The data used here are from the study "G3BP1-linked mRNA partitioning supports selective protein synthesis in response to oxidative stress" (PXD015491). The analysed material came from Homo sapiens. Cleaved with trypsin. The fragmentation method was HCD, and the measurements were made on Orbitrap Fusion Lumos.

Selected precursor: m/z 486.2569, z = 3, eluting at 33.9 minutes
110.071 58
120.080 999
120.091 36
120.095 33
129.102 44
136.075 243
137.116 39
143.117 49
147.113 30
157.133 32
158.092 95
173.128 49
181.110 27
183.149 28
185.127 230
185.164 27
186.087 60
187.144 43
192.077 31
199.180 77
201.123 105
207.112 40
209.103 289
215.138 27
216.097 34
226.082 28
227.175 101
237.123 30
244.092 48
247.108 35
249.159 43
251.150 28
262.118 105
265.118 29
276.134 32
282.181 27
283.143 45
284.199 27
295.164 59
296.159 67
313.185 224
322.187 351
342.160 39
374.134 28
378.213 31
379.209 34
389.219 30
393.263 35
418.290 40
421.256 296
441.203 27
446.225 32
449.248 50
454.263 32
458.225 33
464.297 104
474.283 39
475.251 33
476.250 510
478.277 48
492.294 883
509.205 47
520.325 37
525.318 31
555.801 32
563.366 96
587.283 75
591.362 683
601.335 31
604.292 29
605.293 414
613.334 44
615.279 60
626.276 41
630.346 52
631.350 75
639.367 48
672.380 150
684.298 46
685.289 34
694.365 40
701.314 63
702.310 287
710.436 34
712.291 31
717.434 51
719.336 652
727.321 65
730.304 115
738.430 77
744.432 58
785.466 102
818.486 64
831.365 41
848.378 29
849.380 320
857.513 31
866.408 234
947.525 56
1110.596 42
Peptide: AHLVAVFNEYQR(+10) (confidence 99%)
Elemental formula: C60[13C]6H99N15[15N]4O18
Error: -0.6 ppm
Explained intensity: 70%
Protein match: Annexin A11 (ANXA11, P50995)
Neutral mass: 1455.749 Da
Ion assignments: 110.071 is imm. H, 120.080 is imm. F, 136.075 is imm. Y, 181.110 is a2, 185.127 is y1, 209.103 is b2, 216.097 is int NE-CO, 226.082 is int NE-H2O, 244.092 is int NE, 251.150 is int HL, 262.118 is int FN, 284.199 is int LVA, 296.159 is y2-NH3, 313.185 is y2, 322.187 is b3, 393.263 is a4, 421.256 is b4, 464.297 is a5, 474.283 is b5-H2O, 476.250 is y3, 492.294 is b5, 563.366 is a6, 587.283 is y4-H2O, 591.362 is b6, 605.293 is y4, 702.310 is y5-NH3, 710.436 is a7, 719.336 is y5, 738.430 is b7, 849.380 is y6-NH3, 866.408 is y6